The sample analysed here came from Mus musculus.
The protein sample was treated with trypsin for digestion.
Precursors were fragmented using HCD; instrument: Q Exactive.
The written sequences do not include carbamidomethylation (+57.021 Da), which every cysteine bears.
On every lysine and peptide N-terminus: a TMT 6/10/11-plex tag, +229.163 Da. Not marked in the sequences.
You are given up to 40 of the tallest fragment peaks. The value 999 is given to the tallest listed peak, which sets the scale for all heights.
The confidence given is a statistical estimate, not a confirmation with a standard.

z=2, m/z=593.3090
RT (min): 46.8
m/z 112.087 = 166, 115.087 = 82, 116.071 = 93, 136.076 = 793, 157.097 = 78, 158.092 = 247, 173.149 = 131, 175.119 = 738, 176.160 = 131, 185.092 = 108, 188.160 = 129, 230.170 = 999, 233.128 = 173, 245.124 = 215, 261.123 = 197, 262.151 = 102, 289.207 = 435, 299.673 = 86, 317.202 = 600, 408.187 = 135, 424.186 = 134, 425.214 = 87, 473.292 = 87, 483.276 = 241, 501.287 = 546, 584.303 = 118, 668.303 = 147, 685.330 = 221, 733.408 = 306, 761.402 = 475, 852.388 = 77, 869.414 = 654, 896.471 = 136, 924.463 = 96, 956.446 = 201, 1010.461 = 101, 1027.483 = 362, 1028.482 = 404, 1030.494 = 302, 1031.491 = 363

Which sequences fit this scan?
SPSPYYSR
Probability correct: 99%

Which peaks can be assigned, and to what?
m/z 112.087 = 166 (imm R-NH3), 115.087 = 82 (?), 116.071 = 93 (?), 136.076 = 793 (imm Y), 157.097 = 78 (internal-PS-CO), 158.092 = 247 (y1-NH3), 173.149 = 131 (?), 175.119 = 738 (y1), 176.160 = 131 (?), 185.092 = 108 (internal-PS), 188.160 = 129 (?), 230.170 = 999 (cleaved tag), 233.128 = 173 (internal-PY-CO), 245.124 = 215 (y2-NH3), 261.123 = 197 (internal-PY), 262.151 = 102 (y2), 289.207 = 435 (a1), 299.673 = 86 (?), 317.202 = 600 (b1), 408.187 = 135 (y3-NH3), 424.186 = 134 (internal-PYY), 425.214 = 87 (y3), 473.292 = 87 (a3), 483.276 = 241 (b3-H2O), 501.287 = 546 (b3), 584.303 = 118 (prec-H2O 2+), 668.303 = 147 (y5-NH3), 685.330 = 221 (y5), 733.408 = 306 (a5), 761.402 = 475 (b5), 852.388 = 77 (y7-NH3), 869.414 = 654 (y7), 896.471 = 136 (a6), 924.463 = 96 (b6), 956.446 = 201 (?), 1010.461 = 101 (?), 1027.483 = 362 (?), 1028.482 = 404 (?), 1030.494 = 302 (?), 1031.491 = 363 (?)